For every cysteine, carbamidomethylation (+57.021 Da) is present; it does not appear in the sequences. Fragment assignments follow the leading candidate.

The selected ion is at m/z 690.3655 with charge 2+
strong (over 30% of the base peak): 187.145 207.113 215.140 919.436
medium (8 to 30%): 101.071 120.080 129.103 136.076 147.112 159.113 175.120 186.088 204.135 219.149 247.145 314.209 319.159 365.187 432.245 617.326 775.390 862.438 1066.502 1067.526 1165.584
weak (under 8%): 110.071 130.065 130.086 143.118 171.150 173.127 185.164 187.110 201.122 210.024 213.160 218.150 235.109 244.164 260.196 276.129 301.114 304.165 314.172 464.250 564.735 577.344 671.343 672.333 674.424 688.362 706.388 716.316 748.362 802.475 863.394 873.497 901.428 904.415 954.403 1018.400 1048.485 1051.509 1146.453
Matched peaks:
101.071 immonium Q
120.080 immonium F
129.103 y1-H2O
130.086 y1-NH3
147.112 y1
185.164 int IV-CO
186.088 int GQ
187.110 y2-NH3
187.145 a2
204.135 y2
213.160 int IV
215.140 b2
219.149 int VF-CO
247.145 int VF
304.165 int VFG
314.209 b3
319.159 y3
432.245 y4
617.326 y6
671.343 y7-NH3
688.362 y7
775.390 y8
862.438 y9
901.428 y10-H2O
919.436 y10
1048.485 y11-H2O
1066.502 y11
1165.584 y12
Putative IDs: {"TIVFGSSAGQIN[Deamidated]GK": "99%"}
PTMs: deamidation on N12
Monoisotopic mass: 1378.7092 Da
Precursor mass error: +5.2 ppm
Matched intensity: 71%
Bonds covered: 11 of 13
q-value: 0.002

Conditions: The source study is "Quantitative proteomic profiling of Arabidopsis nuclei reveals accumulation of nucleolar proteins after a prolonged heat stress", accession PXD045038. The biological source of the sample is Arabidopsis thaliana. Digested with trypsin. Tandem mass spectra were obtained on Q Exactive Plus.